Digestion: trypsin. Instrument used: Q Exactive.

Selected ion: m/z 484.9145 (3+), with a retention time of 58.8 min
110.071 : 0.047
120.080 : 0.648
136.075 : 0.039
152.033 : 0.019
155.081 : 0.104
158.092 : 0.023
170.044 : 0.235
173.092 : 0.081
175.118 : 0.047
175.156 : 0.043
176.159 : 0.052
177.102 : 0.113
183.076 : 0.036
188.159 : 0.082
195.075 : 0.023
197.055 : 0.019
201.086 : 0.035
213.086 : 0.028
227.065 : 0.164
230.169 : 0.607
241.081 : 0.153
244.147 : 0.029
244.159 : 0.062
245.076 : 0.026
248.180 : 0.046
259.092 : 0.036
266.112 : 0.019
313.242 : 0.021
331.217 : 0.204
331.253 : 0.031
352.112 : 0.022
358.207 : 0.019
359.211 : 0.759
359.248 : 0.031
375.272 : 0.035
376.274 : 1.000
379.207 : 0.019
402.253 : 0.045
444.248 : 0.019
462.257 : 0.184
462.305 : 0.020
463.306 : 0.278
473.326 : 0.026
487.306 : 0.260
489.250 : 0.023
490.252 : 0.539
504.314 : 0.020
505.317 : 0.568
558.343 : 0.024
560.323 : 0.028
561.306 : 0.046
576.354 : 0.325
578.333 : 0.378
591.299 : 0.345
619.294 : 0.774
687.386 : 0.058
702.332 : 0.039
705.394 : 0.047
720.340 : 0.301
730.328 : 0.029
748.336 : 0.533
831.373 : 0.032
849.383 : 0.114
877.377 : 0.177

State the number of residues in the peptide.
The peptide is 8 residues long.

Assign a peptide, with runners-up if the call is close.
{"[+229.1629]-EMEEEAEK[+229.1629]": 0.99}

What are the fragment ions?
376.274 (y1), 505.317 (y2), 576.354 (y3), 705.394 (y4), 359.211 (b1), 490.252 (b2), 619.294 (b3), 748.336 (b4), 877.377 (b5), 359.248 (y1-NH3), 487.306 (y2-H2O), 244.159 (y2-H2O(2+)), 558.343 (y3-H2O), 687.386 (y4-H2O), 730.328 (b4-H2O), 331.217 (a1), 462.257 (a2), 591.299 (a3), 720.340 (a4), 849.383 (a5), 173.092 (int EA-CO), 183.076 (int EA-H2O), 201.086 (int EA), 241.081 (int EE-H2O), 259.092 (int EE), 230.169 (whole tag)